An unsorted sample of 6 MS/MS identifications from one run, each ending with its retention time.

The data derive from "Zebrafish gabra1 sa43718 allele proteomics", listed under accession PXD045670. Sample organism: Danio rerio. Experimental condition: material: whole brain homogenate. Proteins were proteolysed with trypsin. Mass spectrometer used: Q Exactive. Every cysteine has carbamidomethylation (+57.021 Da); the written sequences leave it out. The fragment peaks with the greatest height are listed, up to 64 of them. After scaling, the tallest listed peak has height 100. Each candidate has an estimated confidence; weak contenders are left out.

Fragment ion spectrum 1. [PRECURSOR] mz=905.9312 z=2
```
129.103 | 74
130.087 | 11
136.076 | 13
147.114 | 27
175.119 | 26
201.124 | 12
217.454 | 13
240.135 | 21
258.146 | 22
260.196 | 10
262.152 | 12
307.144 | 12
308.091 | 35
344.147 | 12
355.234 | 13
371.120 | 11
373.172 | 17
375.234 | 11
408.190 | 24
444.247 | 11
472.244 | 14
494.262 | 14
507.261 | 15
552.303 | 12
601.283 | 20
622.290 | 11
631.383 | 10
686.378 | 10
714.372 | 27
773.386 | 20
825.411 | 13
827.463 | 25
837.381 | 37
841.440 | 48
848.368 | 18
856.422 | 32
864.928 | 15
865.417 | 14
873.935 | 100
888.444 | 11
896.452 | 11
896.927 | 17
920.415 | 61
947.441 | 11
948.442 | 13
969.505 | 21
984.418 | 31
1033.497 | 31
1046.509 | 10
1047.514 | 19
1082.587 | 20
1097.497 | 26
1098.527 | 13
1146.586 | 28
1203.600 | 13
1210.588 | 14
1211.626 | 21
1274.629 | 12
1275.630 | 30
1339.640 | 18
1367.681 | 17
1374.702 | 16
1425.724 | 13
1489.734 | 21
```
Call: KEDVELIM(ox)GEM(ox)EISR
Estimated confidence: high, 99%
Matched peaks: prec-CH4SO++ (873.935) | y8-CH4SO (920.415) | y7 (837.381) | y8 (984.418) | y9-CH4SO (1033.497) | y11-CH4SO (1275.630) | y10-CH4SO (1146.586) | b6 (714.372) | y9 (1097.497) | y1 (175.119) | b7 (827.463) | b2 (258.146) | b2-H2O (240.135) | y13-CH4SO (1489.734) | b5 (601.283) | y7-CH4SO (773.386) | y11 (1339.640) | b3 (373.172) | prec-H2O++ (896.927) | y12-CH4SO (1374.702) | b9-H2O++ (507.261) | b4 (472.244) | y10 (1210.588) | internal-EDV (344.147) | y2 (262.152) | a4 (444.247) | y3 (375.234) | a6 (686.378)
Recorded at 131.6 min

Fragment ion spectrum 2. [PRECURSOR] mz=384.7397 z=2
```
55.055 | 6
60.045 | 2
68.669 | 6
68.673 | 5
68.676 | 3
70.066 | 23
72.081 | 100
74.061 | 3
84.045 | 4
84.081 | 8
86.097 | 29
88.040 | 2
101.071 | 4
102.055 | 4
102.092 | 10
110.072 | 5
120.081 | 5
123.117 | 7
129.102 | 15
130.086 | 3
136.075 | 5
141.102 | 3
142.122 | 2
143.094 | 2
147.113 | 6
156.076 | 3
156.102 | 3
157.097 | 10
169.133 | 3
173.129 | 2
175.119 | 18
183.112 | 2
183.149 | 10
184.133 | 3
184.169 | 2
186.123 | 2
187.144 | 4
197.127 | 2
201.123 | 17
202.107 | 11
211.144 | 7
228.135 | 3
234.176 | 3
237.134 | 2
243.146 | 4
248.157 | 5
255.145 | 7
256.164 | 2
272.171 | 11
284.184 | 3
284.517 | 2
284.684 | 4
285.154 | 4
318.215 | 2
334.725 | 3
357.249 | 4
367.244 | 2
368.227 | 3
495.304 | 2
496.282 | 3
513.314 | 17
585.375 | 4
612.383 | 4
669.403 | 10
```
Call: VGVQIPR
Estimated confidence: high, 98%
Matched peaks: Imm-V (72.081) | Imm-L/I (86.097) | Imm-P (70.066) | y1 (175.119) | y4 (513.314) | a2 (129.102) | y2 (272.171) | internal-IP-CO (183.149) | y6 (669.403) | b2 (157.097) | internal-IP (211.144) | y2-NH3 (255.145) | Imm-Q (101.071) | internal-GVQ (285.154) | Imm-Q-NH3 (84.045) | y5 (612.383) | y4-NH3 (496.282) | internal-VQ (228.135) | y3-NH3 (368.227) | y3-H2O (367.244) | y4-H2O (495.304) | b3 (256.164)
Recorded at 111.6 min

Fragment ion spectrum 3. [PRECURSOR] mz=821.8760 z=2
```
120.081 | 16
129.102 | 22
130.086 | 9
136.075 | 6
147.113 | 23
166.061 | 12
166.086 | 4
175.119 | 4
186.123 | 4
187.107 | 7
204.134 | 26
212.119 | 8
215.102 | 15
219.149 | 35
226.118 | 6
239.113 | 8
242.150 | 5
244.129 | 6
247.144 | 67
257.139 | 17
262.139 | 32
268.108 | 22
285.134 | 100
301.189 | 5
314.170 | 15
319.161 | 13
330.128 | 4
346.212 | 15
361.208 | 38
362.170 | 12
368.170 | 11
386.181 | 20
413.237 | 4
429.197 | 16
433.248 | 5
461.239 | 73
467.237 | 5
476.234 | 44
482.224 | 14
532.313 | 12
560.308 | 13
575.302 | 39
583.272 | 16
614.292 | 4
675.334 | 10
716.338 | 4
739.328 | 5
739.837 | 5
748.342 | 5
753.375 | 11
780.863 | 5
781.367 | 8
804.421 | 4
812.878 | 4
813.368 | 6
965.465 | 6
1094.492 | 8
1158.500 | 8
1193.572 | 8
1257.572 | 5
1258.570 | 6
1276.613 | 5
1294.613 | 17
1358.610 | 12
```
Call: FHTVEM(ox)EGLTYDGK
Estimated confidence: high, 99%
Matched peaks: b2 (285.134) | y2 (204.134) | y1 (147.113) | y1-H2O (129.102) | b3 (386.181) | y12-CH4SO (1294.613) | a2 (257.139) | Imm-F (120.081) | y5 (583.272) | y4 (482.224) | y3 (319.161) | y12 (1358.610) | b3-H2O (368.170) | y7 (753.375) | y1-NH3 (130.086) | y10-CH4SO (1094.492) | y11-CH4SO (1193.572) | y10 (1158.500) | y2-NH3 (187.107) | prec-NH3++ (813.368) | Imm-Y (136.075) | y11 13C (1258.570) | b4-H2O (467.237) | y13++ (748.342) | y11 (1257.572) | y13-H2O++ (739.328) | b5 (614.292) | y13-CH4SO++ (716.338) | y2-H2O (186.123)
Recorded at 120.9 min

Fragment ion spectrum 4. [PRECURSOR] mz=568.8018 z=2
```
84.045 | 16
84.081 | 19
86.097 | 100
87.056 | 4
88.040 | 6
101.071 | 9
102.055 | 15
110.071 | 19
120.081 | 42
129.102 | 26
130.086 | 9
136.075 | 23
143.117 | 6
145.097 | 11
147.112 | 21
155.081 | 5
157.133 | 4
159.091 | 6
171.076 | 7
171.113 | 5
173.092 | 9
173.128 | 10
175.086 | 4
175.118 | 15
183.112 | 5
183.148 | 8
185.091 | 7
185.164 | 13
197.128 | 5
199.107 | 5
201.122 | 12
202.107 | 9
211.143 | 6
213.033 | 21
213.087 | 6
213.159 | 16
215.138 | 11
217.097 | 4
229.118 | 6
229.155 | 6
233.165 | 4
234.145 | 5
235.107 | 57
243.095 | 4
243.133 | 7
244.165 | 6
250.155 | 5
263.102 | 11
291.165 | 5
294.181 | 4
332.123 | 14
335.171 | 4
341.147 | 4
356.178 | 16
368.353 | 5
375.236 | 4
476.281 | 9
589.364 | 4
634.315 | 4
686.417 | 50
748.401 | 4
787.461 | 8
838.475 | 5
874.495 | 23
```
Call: DFSTPLTISR
Estimated confidence: high, 99%
Matched peaks: Imm-L/I (86.097) | a2 (235.107) | y6 (686.417) | Imm-F (120.081) | y8 (874.495) | y1 (175.118) | b3-H2O (332.123) | internal-IS (201.122) | b2 (263.102) | internal-LT (215.138) | internal-IS-CO (173.128) | y4 (476.281) | y7 (787.461) | internal-PL-CO (183.148) | a1 (88.040) | internal-PL (211.143) | internal-TP-CO (171.113) | internal-LT-H2O (197.128) | internal-IS-H2O (183.112) | internal-TP (199.107) | y5 (589.364) | y3 (375.236)
Recorded at 155.0 min

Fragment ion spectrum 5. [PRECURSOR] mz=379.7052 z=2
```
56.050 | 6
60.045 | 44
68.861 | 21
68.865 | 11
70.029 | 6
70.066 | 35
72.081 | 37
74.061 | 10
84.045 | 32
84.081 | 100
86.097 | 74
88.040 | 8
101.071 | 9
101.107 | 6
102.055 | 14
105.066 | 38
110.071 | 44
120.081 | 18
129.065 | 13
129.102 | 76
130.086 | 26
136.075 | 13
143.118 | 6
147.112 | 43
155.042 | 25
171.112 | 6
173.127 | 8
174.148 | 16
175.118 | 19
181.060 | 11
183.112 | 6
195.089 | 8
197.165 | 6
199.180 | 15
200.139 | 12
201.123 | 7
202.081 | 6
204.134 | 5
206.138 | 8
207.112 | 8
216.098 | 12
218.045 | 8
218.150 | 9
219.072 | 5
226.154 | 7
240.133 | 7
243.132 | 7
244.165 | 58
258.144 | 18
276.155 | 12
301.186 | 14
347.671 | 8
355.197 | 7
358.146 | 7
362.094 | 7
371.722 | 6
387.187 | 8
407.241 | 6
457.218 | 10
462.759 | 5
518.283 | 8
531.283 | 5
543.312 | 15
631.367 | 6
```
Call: SQVAEPK
Estimated confidence: fairly high, 90%
Matched peaks: Imm-K-NH3 (84.081) | y1-H2O (129.102) | y2 (244.165) | a1 (60.045) | y1 (147.112) | Imm-V (72.081) | Imm-P (70.066) | Imm-E-H2O (84.045) | y1-NH3 (130.086) | y5 (543.312) | Imm-E (102.055) | b2 (216.098) | Imm-Q (101.071) | y2-H2O (226.154) | y3-H2O (355.197) | Imm-K (101.107)
Recorded at 59.2 min

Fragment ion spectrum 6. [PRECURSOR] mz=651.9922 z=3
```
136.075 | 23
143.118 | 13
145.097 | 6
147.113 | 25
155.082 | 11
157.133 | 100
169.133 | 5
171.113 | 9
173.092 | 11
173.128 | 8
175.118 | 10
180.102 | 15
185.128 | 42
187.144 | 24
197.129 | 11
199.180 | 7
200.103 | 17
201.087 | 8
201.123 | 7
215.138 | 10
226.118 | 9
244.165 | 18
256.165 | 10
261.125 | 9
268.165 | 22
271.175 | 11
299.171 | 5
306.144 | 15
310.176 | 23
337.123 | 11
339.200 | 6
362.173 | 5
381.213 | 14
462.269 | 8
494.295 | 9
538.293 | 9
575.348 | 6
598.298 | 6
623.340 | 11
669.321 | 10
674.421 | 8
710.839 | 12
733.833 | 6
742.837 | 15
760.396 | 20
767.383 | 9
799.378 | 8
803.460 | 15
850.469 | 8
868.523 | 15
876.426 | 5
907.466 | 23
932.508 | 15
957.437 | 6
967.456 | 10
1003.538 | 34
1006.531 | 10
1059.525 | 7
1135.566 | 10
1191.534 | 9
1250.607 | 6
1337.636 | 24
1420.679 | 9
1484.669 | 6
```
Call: AIATLM(ox)SDEVFHEIAYK
Estimated confidence: high, 99%
Matched peaks: a2 (157.133) | b2 (185.128) | y1 (147.113) | y11 (1337.636) | internal-TL-CO (187.144) | y7 (907.466) | Imm-Y (136.075) | y2 (310.176) | y6 (760.396) | y12++ (742.837) | y3 (381.213) | y12-CH4SO++ (710.839) | internal-AT-H2O (155.082) | internal-TL-H2O (197.129) | y5 (623.340) | internal-AT (173.092) | y11++ (669.321) | y8 (1006.531) | y9 (1135.566) | internal-TL (215.138) | b3 (256.165) | y4 (494.295) | y12-CH4SO (1420.679) | internal-LM(ox) (261.125) | y13-CH4SO++ (767.383) | y13++ (799.378) | b4-H2O (339.200) | internal-AT-CO (145.097) | y10 (1250.607) | y12 (1484.669) | y12-H2O++ (733.833) | internal-TLM(ox) (362.173)
Recorded at 159.5 min